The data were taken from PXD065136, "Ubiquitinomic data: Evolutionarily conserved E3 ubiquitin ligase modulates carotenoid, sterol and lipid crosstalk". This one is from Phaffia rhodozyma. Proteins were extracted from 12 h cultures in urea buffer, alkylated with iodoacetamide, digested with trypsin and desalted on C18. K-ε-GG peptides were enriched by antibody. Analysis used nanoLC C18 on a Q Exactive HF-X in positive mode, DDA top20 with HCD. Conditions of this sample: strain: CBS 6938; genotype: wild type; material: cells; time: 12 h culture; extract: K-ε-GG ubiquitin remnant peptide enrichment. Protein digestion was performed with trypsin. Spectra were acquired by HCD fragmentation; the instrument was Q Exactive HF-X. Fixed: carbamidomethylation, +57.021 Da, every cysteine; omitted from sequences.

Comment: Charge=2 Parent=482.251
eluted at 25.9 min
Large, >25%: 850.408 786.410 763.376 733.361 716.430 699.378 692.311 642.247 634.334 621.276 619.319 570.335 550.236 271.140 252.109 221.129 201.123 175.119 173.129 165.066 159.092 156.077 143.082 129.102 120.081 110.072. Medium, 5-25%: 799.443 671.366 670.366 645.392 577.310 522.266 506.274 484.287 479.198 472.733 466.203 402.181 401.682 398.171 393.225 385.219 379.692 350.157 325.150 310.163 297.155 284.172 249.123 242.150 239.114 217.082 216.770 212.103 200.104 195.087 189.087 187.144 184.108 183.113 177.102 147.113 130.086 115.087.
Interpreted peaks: {"y1": 175.119, "y4": 506.274, "y5": 577.310, "y6": 634.334, "y7": 763.376, "y8": 850.408, "b2": 201.123, "y6-CH4SO": 570.335, "y7-CH4SO": 699.378, "y8-CH4SO": 786.410, "b2-H2O": 183.113, "a2": 173.129}
Assignment: ISEGAAM(ox)IR
Confidence: confident
Modified residues: oxidation on M7
Monoisotopic mass: 962.4855 Da
Intensity explained: 25%
Protein match: pyridoxal 5'-phosphate synthase (glutamine hydrolyzing) (A0A0F7SIU1)
Location: 170-178
Species: Phaffia rhodozyma
Precursor neutral mass: 962.487 Da
Residues whose order the peaks leave open: A6-I8
Further peaks fit a co-eluting peptide: HNTSSDMWVTHK (3+, m/z 481.55): y1 147.113, b2 252.109, y2 284.172, y3 385.219, y4 484.287, b6 642.247, y5 670.366